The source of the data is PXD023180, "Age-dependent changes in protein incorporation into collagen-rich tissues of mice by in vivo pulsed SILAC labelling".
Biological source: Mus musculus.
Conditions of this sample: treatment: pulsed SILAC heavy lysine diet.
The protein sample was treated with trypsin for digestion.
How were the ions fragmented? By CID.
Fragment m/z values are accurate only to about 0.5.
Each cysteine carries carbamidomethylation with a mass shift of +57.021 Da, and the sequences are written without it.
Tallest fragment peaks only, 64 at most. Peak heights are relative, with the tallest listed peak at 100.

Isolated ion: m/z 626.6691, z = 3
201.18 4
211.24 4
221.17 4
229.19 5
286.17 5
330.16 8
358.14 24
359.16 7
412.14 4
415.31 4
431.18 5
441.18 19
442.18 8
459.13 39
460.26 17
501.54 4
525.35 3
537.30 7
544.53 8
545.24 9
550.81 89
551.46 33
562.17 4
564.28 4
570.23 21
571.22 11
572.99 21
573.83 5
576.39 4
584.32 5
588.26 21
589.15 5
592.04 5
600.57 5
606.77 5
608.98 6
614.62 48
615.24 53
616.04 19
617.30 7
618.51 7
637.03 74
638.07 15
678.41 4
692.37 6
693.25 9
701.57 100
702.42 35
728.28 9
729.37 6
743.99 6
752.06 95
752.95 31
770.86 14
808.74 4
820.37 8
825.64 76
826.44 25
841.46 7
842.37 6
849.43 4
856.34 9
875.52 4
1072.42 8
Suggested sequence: EVFTEQADLSGITEAK(+6.02)K(+6.02), probability 99%
Chemical formula: C69[13C]12H132N20O30
Precursor error: +1.8 ppm
Backbone bonds with an ion: 7 of 16
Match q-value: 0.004
Protein: Serine (or cysteine) peptidase inhibitor, clade A, member 3K (Serpina3k, A0A0R4J0I1)
Position in protein: 335-351
Species: Mus musculus
Measured neutral mass: 1876.985 Da
Annotation:
| m/z | ion |
|---|---|
| 201.18 | a(2) |
| 229.19 | b(2) |
| 358.14 | y(3) |
| 359.16 | y(3) iso1 |
| 459.13 | b(4)-H2O |
| 537.30 | y(10)(2+) |
| 550.81 | y(15)(3+) |
| 570.23 | y(5)-H2O |
| 571.22 | y(5)-H2O iso1 |
| 572.99 | y(11)(2+) |
| 588.26 | y(5) |
| 637.03 | y(12)(2+) |
| 701.57 | y(13)(2+) or y(6) |
| 752.06 | y(14)(2+) |
| 825.64 | y(15)(2+) |